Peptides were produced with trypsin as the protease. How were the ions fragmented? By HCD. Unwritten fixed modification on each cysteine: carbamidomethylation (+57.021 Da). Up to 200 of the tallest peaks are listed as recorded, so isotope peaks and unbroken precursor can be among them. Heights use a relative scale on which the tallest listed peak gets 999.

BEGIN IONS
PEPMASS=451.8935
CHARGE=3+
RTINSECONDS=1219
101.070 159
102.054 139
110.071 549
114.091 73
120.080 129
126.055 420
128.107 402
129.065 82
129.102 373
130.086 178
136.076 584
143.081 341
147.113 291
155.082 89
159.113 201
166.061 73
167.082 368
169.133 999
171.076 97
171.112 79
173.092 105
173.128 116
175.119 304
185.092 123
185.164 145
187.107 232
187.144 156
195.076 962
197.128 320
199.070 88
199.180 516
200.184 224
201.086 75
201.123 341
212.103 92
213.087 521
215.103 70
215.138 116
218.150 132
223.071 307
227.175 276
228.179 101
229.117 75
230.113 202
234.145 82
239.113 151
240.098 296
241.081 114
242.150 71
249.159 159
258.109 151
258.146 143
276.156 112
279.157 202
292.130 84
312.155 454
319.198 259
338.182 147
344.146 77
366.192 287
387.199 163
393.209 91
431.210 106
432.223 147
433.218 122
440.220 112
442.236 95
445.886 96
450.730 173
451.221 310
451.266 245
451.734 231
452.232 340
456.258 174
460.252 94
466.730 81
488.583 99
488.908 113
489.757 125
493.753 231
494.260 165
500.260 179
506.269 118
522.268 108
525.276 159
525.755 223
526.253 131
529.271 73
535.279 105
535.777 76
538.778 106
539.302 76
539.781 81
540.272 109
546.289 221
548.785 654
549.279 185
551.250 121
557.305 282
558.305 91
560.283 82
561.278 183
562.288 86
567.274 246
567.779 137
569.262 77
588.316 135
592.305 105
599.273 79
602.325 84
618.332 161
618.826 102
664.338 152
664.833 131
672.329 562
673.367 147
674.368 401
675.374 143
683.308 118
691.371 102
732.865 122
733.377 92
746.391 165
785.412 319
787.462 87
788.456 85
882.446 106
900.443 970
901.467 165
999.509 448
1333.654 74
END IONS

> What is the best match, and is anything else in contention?
#1 [+42.0106]-QSPVDIDTHTAK [99%]

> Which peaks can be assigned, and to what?
imm. Q = 101.07, imm. H = 110.07, y1-18 = 129.10, y1-17 = 130.09, a1 = 143.08, y1 = 147.11, b1 = 171.08, y2-17 = 201.12, y2 = 218.15, a2 = 230.11, b2-18 = 240.10, b2-17 = 241.08, b2 = 258.11, y5^2 = 279.16, PVD internal = 312.16, y3 = 319.20, DID internal = 344.15, y10^3 = 366.19, y7^2 = 393.21, p-18^3 = 445.89, y4 = 456.26, y9^2 = 500.26, y5-17 = 540.27, y10^2 = 548.79, b5-18 = 551.25, y5 = 557.31, y5 iso1 = 558.31, b5 = 569.26, y11^2 = 592.31, b6-18 = 664.34, y6 = 672.33, y7 = 785.41, y8 = 900.44, y9 = 999.51